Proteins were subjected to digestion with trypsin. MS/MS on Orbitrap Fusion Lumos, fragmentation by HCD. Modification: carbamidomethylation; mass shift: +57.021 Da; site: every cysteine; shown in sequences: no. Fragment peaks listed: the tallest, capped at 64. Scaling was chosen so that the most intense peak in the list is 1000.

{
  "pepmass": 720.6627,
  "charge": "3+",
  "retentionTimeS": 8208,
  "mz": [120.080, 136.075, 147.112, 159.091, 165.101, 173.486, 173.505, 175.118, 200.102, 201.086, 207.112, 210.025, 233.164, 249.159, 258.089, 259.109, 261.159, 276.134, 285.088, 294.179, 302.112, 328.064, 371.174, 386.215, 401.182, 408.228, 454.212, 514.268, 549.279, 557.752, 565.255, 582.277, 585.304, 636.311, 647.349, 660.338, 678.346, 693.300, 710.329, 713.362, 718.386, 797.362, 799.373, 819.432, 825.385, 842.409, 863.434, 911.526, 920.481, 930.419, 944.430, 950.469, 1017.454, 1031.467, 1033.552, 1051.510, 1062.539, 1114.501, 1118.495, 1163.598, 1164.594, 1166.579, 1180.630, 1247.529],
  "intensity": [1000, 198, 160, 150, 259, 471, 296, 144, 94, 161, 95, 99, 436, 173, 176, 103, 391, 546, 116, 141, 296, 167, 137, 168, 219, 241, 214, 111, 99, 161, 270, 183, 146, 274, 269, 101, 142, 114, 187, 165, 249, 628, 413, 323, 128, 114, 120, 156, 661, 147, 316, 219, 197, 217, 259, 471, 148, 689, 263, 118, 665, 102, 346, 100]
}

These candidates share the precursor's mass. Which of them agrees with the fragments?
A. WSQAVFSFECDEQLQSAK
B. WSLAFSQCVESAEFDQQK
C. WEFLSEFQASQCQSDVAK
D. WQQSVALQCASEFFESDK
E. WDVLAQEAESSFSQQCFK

WDVLAQEAESSFSQQCFK, option E. b and y ion matches: 1 for A, 1 for B, 1 for C, 1 for D and 16 for E.

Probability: 0.99
Peak identities: 120.080 imm(F) | 147.112 y1 | 159.091 imm(W) | 294.179 y2 | 302.112 b2 | 401.182 b3 | 454.212 y3 | 514.268 b4 | 582.277 y4 | 585.304 b5 | 693.300 y5-NH3 | 710.329 y5 | 713.362 b6 | 797.362 y6 | 825.385 b7-NH3 | 842.409 b7 | 944.430 y7 | 1031.467 y8 | 1118.495 y9 | 1247.529 y10